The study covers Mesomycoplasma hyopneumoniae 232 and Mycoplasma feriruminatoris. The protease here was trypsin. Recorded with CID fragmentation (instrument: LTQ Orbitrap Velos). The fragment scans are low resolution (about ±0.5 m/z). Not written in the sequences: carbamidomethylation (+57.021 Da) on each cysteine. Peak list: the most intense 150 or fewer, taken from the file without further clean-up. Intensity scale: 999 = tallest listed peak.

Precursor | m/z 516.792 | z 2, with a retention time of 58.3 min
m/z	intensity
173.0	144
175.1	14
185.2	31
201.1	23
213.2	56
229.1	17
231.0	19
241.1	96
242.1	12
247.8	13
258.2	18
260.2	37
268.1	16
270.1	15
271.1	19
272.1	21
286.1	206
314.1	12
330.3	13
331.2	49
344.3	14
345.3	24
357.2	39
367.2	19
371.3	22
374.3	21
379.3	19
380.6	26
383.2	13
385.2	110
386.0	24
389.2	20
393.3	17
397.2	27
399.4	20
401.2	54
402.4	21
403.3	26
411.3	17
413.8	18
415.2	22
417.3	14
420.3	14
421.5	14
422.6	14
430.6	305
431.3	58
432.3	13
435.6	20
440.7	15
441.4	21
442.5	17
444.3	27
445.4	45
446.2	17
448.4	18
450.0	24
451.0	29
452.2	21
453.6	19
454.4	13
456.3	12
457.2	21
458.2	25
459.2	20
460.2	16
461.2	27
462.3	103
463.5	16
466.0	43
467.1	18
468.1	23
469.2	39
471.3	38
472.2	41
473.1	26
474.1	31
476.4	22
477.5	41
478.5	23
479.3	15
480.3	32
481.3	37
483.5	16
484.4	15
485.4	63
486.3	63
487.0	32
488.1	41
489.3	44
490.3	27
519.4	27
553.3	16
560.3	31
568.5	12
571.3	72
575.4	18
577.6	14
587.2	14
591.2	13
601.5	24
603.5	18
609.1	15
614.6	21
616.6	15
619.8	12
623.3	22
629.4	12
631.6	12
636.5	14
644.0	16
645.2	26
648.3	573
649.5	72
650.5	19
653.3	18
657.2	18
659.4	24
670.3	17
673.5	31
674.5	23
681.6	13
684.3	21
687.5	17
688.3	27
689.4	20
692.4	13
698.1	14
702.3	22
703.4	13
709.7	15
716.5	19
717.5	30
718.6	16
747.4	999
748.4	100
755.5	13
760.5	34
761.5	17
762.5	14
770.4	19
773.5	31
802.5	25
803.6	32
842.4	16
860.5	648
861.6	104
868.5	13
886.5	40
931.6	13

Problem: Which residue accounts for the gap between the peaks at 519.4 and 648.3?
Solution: The gap equals 128.9 and corresponds to glutamate (E), which has a residue mass of 129.0.

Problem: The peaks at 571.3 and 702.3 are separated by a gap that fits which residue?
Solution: For a gap of 131.0, the match is methionine (M), with residue mass 131.0.

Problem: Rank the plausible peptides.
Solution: TAIVEGMALK, probability 0.99

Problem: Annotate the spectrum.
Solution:
173.0  b2
260.2  y2
286.1  b3
331.2  y3
357.2  a4
385.2  b4
430.6  y8²⁺
462.3  y4
519.4  y5
571.3  b6
648.3  y6
649.5  y6 iso1
684.3  b7-H2O
702.3  b7
703.4  b7 iso1
747.4  y7
748.4  y7 iso1
860.5  y8
861.6  y8 iso1
886.5  b9

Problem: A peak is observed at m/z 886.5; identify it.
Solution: m/z 886.5: b9, the first 9 residues (TAIVEGMAL), charge 1+.

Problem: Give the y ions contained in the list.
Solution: y2, y3, y4, y5, y6, y7 and y8.

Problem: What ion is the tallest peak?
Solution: m/z 747.4 is y7: the last 7 residues (VEGMALK), charge 1+.